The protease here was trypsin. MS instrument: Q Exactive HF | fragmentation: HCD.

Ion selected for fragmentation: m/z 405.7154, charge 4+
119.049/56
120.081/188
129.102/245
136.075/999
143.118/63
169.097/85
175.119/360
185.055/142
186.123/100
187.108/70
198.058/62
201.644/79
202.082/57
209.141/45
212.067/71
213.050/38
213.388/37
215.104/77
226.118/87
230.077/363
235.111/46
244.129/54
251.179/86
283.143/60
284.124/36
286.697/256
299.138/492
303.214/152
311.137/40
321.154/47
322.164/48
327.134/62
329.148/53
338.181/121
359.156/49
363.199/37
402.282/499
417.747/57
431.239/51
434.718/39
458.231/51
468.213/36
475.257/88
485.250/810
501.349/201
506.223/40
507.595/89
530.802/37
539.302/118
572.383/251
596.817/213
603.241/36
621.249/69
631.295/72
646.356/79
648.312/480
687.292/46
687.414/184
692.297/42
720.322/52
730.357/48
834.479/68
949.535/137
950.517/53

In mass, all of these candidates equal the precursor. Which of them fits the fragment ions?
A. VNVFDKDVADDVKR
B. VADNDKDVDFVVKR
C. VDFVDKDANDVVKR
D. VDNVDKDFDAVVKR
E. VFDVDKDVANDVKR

Choice D, VDNVDKDFDAVVKR. Matching b and y ions: 5 for A, 7 for B, 8 for C, 19 for D and 5 for E.

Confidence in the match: 0.99
Ion assignments: imm. F at 120.081; y(1) at 175.119; a(2) at 187.108; y(3)++ at 201.644; b(2) at 215.104; y(4)++ at 251.179; y(5)++ at 286.697; y(2) at 303.214; b(3)-H2O at 311.137; b(3) at 329.148; internal-DKD at 359.156; y(3) at 402.282; y(7)++ at 417.747; y(11)+++ at 431.239; y(8)++ at 475.257; y(4) at 501.349; internal-DKDF at 506.223; y(13)+++ at 507.595; y(9)++ at 539.302; y(5) at 572.383; y(10)++ at 596.817; y(11)++ at 646.356; y(6) at 687.414; y(7) at 834.479